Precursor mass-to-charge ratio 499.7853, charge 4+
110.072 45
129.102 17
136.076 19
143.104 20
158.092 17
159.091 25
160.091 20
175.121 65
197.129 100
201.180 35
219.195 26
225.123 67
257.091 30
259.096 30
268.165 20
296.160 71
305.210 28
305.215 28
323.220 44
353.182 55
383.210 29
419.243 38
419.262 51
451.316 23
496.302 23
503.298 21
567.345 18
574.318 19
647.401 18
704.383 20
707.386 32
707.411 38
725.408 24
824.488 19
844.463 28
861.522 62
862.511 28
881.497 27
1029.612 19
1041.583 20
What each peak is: [(175.121, "y1"), (503.298, "y5"), (824.488, "y8"), (419.262, "b1"), (158.092, "y1-NH3"), (110.072, "H immonium"), (305.215, "intact tag")]
ID: (itraq8)-NLNQGLLDLHALGSAR - 0.90
Elemental formula: C79[13C]7H146N27[15N]O26
Error: -2.4 ppm
Share of listed intensity explained: 19%
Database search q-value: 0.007
Observed mass: 1995.112 Da

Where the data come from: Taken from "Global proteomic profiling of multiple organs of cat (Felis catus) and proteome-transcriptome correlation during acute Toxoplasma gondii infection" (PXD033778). Organism(s): Felis catus. Recorded for this sample: time: 7 days post-infection. Protease: trypsin. The mass spectrometer was TripleTOF 5600.